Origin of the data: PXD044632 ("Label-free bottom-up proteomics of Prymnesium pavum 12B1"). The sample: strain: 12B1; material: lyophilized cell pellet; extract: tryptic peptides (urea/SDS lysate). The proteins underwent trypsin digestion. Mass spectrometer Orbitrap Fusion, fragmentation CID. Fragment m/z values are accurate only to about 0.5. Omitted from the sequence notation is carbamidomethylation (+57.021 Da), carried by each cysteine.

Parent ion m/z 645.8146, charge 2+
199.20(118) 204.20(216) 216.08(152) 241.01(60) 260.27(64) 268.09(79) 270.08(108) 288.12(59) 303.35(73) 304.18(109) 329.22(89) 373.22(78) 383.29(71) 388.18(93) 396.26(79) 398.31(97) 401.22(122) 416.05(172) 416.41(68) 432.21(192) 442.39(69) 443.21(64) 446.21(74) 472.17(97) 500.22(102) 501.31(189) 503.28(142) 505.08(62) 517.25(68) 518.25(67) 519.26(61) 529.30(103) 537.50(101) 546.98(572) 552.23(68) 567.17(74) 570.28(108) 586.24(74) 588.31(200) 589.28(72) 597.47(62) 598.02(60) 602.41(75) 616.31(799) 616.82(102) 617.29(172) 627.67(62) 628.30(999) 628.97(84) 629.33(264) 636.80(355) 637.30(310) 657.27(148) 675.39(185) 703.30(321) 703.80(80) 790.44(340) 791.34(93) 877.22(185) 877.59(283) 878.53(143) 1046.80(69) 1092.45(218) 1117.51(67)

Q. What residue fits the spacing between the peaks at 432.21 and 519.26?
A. The distance between the peaks is 87.05, which fits the residue mass of serine (S), 87.03.

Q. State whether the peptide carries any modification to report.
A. No, there is none to report.

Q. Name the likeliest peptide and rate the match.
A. VVSQSSSPSGAER (prob. 99%)

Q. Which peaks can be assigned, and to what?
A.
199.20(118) [b2] 204.20(216) [?] 216.08(152) [?] 241.01(60) [?] 260.27(64) [?] 268.09(79) [b3-H2O] 270.08(108) [?] 288.12(59) [?] 303.35(73) [?] 304.18(109) [y2] 329.22(89) [?] 373.22(78) [?] 383.29(71) [?] 388.18(93) [?] 396.26(79) [b4-H2O] 398.31(97) [?] 401.22(122) [?] 416.05(172) [?] 416.41(68) [?] 432.21(192) [y4] 442.39(69) [?] 443.21(64) [?] 446.21(74) [?] 472.17(97) [?] 500.22(102) [?] 501.31(189) [b5] 503.28(142) [y10²⁺] 505.08(62) [?] 517.25(68) [?] 518.25(67) [?] 519.26(61) [y5] 529.30(103) [?] 537.50(101) [?] 546.98(572) [y11²⁺] 552.23(68) [?] 567.17(74) [?] 570.28(108) [b6-H2O] 586.24(74) [?] 588.31(200) [b6] 589.28(72) [b6 isotope] 597.47(62) [?] 598.02(60) [?] 602.41(75) [?] 616.31(799) [y6] 616.82(102) [?] 617.29(172) [?] 627.67(62) [?] 628.30(999) [?] 628.97(84) [?] 629.33(264) [?] 636.80(355) [precursor-H2O²⁺] 637.30(310) [?] 657.27(148) [b7-H2O] 675.39(185) [b7] 703.30(321) [y7] 703.80(80) [?] 790.44(340) [y8] 791.34(93) [y8 isotope] 877.22(185) [?] 877.59(283) [?] 878.53(143) [?] 1046.80(69) [?] 1092.45(218) [y11] 1117.51(67) [?]

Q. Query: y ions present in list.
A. y2, y4, y5, y6, y7, y8, y10 and y11.

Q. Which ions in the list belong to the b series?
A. b2, b5, b6 and b7.